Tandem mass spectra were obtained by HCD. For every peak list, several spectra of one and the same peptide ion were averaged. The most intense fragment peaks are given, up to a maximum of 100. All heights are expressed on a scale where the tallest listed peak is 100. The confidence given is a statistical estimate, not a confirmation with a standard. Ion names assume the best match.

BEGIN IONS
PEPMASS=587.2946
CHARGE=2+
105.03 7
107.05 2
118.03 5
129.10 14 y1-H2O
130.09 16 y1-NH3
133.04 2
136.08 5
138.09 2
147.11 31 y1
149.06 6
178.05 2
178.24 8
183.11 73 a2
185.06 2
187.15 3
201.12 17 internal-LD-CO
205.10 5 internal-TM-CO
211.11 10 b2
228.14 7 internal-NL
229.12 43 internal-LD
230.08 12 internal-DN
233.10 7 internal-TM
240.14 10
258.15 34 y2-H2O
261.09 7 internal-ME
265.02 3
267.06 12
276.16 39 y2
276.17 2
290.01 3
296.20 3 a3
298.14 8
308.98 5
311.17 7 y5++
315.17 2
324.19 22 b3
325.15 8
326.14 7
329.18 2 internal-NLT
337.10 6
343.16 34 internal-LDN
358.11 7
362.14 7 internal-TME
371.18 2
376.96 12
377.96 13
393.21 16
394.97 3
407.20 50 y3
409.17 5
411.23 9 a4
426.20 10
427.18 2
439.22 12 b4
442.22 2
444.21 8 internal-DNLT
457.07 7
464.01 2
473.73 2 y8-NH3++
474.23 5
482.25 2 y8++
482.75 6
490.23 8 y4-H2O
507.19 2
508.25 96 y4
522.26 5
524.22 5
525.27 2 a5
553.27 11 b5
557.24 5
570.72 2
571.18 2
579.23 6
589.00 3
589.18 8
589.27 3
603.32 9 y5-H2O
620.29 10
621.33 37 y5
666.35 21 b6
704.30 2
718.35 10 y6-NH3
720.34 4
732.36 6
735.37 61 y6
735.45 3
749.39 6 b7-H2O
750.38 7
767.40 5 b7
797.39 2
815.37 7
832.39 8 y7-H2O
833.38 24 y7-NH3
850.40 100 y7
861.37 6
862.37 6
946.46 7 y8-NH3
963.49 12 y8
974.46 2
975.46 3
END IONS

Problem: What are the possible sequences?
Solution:
1) Q(pyro)VLDNLTMEK: near certain

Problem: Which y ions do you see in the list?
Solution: y1, y2, y3, y4, y5, y6, y7 and y8.